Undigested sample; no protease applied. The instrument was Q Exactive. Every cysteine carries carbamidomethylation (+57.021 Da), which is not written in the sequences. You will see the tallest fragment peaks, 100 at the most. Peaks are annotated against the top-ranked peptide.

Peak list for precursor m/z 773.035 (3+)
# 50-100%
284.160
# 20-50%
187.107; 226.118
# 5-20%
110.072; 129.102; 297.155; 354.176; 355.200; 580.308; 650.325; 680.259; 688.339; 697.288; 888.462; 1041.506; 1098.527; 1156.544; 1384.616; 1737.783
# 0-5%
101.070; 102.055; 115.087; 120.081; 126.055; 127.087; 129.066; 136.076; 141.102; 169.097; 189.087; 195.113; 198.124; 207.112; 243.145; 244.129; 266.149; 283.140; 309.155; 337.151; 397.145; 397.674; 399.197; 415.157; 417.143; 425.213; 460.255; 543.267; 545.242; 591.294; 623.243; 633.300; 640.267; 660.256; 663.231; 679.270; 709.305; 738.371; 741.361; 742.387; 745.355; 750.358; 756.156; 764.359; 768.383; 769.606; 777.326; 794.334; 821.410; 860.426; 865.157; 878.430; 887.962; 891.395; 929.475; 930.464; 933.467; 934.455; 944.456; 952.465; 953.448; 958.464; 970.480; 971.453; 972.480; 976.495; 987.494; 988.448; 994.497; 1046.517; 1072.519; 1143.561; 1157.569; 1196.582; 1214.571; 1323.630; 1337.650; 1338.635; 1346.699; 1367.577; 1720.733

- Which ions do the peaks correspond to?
  101.07  imm(Q)
102.06  a1
129.07  int. AG
169.10  y2-H2O
187.11  y2
195.11  int. PP
198.12  int. PQ-CO
226.12  int. PQ
266.15  y3-H2O
283.14  int. PQG
284.16  y3
297.16  int. PQA
354.18  int. PQQ
355.20  y4
397.15  b4-H2O
415.16  b4
425.21  int. QPQA
460.26  int. PPPPA
580.31  y6
623.24  b6-NH3
640.27  b6
650.33  int. PQQPQA
679.27  b7-H2O
680.26  b7-NH3
697.29  b7
794.33  b8
891.40  b9
988.45  b10
1156.54  b12
1384.62  b15
1737.78  b18

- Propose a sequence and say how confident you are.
  EGNNPQGPPPPAGGNPQQPQAPPA [high, 99%]

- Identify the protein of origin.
  Basic salivary proline-rich protein 2 (PRB2, P02812), residues 373 to 396; the same sequence is also encoded elsewhere (other genes: 1).

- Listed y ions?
  y2, y3, y4 and y6.

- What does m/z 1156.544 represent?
  The identity of the m/z 1156.544 peak is b12: the first 12 residues (EGNNPQGPPPPA), charge 1+.

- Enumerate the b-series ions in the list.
  b4, b6, b7, b8, b9, b10, b12, b15 and b18.